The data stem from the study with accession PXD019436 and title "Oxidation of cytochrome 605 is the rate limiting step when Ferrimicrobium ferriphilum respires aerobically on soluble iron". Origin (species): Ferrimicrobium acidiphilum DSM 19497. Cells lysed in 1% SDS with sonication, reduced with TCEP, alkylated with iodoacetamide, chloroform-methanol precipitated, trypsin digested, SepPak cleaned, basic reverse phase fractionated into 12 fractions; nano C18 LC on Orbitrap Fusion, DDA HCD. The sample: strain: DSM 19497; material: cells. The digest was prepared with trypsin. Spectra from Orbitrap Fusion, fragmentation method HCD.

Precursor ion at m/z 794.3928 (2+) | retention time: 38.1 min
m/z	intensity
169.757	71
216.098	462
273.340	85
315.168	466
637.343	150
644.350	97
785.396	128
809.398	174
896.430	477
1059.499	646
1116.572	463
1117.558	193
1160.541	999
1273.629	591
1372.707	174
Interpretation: TNVLTYSGDLWYR (near certain)
Chemical formula: C73H106N18O22 | Theoretical neutral mass: 1586.7729 Da | Share of listed intensity explained: 82% | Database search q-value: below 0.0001 | Organism: Ferrimicrobium acidiphilum
Fragment annotation: b_2 216.098; b_3 315.168; y_4 637.343; p-H2O++ 785.396; y_6 809.398; y_7 896.430; y_8 1059.499; y_9 1160.541; y_10 1273.629; y_11 1372.707